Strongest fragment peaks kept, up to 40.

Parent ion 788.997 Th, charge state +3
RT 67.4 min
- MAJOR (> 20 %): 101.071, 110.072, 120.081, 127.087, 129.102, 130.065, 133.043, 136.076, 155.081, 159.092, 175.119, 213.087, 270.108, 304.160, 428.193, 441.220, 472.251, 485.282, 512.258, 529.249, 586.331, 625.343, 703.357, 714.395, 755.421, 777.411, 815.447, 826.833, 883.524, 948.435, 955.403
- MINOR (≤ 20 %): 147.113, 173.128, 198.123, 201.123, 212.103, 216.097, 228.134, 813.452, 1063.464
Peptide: GPDWSGLHC[Carbamidomethyl]YEDC[Carbamidomethyl]YLAHER (confidence 99%)
Theoretical neutral mass: 2363.9688 Da | Bond coverage: 11 of 18 | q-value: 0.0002 | Precursor neutral mass: 2363.969 Da | Stretches of unproven order: G1-P2, S5-L7, H8-E11, C13-Y14
Peak identities:
immonium Y: 136.076
b3: 270.108
a2: 127.087
y1: 175.119
immonium H: 110.072
y4: 512.258
b2: 155.081
immonium W: 159.092
y5: 625.343
y3: 441.220
int. PD: 213.087
y12 2+: 826.833
y7: 948.435
immonium C(cam): 133.043
y15 2+: 955.403
y2: 304.160
y8: 1063.464

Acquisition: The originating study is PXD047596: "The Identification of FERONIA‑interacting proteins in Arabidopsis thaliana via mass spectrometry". The sample was prepared from Arabidopsis thaliana. Protease used: trypsin. These are HCD spectra acquired on Q Exactive HF-X.